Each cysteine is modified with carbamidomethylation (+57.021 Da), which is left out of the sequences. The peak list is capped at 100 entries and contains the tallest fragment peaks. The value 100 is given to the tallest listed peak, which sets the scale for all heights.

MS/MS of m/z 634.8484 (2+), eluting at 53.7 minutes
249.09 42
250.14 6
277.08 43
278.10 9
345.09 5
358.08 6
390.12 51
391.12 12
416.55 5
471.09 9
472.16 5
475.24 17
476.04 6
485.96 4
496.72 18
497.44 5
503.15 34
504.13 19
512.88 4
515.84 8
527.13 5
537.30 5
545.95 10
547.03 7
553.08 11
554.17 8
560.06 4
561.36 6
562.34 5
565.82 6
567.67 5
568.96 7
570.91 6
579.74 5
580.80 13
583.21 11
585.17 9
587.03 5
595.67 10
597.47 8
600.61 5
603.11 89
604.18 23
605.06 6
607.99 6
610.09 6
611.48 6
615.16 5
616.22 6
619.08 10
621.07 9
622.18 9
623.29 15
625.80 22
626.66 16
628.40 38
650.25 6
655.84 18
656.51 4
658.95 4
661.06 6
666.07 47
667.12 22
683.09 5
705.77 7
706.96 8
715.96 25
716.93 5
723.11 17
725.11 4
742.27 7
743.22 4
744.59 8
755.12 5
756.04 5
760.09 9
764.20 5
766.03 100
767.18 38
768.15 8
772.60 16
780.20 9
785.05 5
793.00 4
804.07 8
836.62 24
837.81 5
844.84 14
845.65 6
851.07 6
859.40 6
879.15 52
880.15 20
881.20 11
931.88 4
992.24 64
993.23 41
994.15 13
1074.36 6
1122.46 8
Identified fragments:
- 545.95: y5
- 603.11: y6 +G
- 766.03: y7 +Y
- 879.15: y8 +L
- 992.24: y9 +I
- 496.72: y9++
- 553.08: y10++ +I
- 277.08: b2 +YI
- 390.12: b3 +I
- 503.15: b4 +L
- 666.07: b5 +Y
- 723.11: b6 +G
- 780.20: b7 +G
- 1122.46: b10 +DNL
- 471.09: y4-H2O
- 249.09: a2
- 625.80: parent-H2O++
- 391.12: b3 iso1
- 604.18: y6 iso1
- 667.12: b5 iso1
- 767.18: y7 iso1
- 880.15: y8 iso1
- 993.23: y9 iso1
Sequence: YIILYGGDNLK
Estimated probability: 99%
Modified residues: none
Molecular formula: C60H93N13O17
Calculated monoisotopic mass: 1267.6812 Da
Share of listed intensity explained: 55%
Cleavages seen: 8 of 10
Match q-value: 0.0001
Measured neutral mass: 1267.682 Da
Residues whose order the peaks leave open: D8-L10

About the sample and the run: Proteins were cut into peptides with trypsin. The technique used to fragment the peptides was CID. MS2 resolution: low (0.5 m/z tolerance).